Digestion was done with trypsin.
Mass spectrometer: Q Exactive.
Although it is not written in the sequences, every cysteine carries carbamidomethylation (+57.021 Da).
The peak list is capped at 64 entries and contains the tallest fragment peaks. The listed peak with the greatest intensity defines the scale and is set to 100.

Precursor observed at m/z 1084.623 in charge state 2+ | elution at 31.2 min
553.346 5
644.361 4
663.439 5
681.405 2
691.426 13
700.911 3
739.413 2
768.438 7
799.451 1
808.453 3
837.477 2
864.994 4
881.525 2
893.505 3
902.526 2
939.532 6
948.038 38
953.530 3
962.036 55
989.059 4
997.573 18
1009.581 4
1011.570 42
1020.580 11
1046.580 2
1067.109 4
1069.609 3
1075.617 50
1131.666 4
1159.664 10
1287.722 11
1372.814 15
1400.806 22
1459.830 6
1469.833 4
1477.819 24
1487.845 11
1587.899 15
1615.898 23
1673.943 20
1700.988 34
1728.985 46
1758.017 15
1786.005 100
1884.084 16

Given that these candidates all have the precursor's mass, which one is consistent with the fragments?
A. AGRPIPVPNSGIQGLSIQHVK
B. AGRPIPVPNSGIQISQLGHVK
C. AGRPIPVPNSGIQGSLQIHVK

B
Matched ions (b and y): 18 for A, 27 for B and 18 for C.

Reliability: near certain
Fragment ions:
1786.005  b18
962.036  b19(2+)
1075.617  parent-18(2+)
1728.985  b17
1011.570  b20(2+)
1700.988  a17
1477.819  y14
1615.898  b16
1400.806  b14
1673.943  y16
1884.084  y18
1587.899  a16
1372.814  a14
1758.017  a18
691.426  b7
1487.845  b15
1287.722  b13
1159.664  b12
768.438  y7
553.346  y5
864.994  b17(2+)
644.361  b13(2+)
1131.666  a12
1469.833  b15-18
1009.581  y9
893.505  b18(2+)
953.530  b19-17(2+)
808.453  b16(2+)
700.911  b14(2+)
902.526  b9
1046.580  b11
881.525  y8
739.413  y14(2+)
681.405  y6
837.477  y16(2+)
799.451  b16-18(2+)